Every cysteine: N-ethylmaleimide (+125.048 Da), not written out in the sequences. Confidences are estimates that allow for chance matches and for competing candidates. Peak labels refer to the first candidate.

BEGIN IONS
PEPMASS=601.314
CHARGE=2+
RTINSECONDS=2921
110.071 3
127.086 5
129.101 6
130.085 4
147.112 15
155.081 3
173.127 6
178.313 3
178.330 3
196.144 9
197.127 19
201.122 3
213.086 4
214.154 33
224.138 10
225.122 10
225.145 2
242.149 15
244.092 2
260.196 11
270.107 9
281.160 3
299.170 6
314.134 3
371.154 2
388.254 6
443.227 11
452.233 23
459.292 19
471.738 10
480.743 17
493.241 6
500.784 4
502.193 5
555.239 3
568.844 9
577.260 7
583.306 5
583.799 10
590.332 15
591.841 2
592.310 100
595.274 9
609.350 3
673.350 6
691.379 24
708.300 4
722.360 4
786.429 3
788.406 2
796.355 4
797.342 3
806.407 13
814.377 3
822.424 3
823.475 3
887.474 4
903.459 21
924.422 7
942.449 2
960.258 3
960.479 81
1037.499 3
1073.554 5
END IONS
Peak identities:
127.086 internal GP-CO
129.101 y1-H2O
130.085 y1-NH3
147.112 y1
155.081 internal GP
213.086 internal PD
214.154 a2
224.138 b2-H2O
225.122 b2-NH3
242.149 b2
260.196 y2
270.107 internal GPD
281.160 b3-H2O
299.170 b3
314.134 internal PDT
371.154 internal GPDT
388.254 y3
443.227 y8-H2O²⁺
452.233 y8²⁺
459.292 y4
471.738 y9-H2O²⁺
480.743 y9²⁺
493.241 b5-H2O
590.332 y5
592.310 prec-H2O²⁺
595.274 b6-NH3
691.379 y6
797.342 b8-NH3
806.407 y7
814.377 b8
903.459 y8
924.422 b9-H2O
960.479 y9
1037.499 b10-H2O
1073.554 y10
Sequences that fit: {"QLGPDTMAQLK": 0.99}
Chemical formula: C51H88N14O17S
Intensity explained: 79%
Bonds covered: 10 of 10
Observed mass: 1200.613 Da
Order not shown by the fragments: none

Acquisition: Species listed for the study: Yarrowia lipolytica and Rhodotorula toruloides. Proteins were cut into peptides with trypsin. Fragmented by HCD.